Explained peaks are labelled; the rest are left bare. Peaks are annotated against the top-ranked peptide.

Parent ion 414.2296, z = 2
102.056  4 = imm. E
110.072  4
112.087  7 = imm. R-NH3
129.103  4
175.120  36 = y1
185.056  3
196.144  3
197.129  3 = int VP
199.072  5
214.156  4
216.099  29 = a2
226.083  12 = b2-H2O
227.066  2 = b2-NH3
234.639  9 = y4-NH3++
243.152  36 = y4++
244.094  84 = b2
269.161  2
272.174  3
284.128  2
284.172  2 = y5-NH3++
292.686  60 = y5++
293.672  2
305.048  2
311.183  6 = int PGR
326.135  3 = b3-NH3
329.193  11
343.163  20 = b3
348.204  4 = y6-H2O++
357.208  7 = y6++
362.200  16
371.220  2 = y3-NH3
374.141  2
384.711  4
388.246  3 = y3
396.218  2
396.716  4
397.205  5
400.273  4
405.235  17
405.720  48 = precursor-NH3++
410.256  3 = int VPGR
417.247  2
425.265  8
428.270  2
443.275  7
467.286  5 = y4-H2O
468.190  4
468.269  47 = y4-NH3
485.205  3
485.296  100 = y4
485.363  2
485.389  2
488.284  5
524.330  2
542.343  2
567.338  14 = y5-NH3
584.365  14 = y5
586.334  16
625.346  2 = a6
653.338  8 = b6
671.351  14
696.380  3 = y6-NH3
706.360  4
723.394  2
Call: NEVPGRR
Estimated confidence: 99%
Calculated monoisotopic mass: 826.4409 Da | Precursor mass error: +4.5 ppm | Backbone bonds with an ion: 5 of 6 | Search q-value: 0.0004 | From protein: A-type ATP synthase subunit B (atpB, Q6LYE6) | Position in protein: 270-276 | Observed mass: 826.445 Da | Residues whose order the peaks leave open: G5-R6

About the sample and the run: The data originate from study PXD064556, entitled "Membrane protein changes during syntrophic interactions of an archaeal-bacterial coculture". The study's record names Nitratidesulfovibrio vulgaris str. Hildenborough and Methanococcus maripaludis S2. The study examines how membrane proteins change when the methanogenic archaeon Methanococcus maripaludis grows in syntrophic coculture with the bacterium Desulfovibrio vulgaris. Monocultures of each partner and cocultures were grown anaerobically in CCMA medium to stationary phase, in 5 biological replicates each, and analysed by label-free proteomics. Recorded for this sample: material: whole cells; medium: CCMA medium, anaerobic, 37 °C; time: stationary phase. Enzyme used for proteolysis: trypsin. How were the spectra acquired? On Orbitrap Exploris 480, using HCD.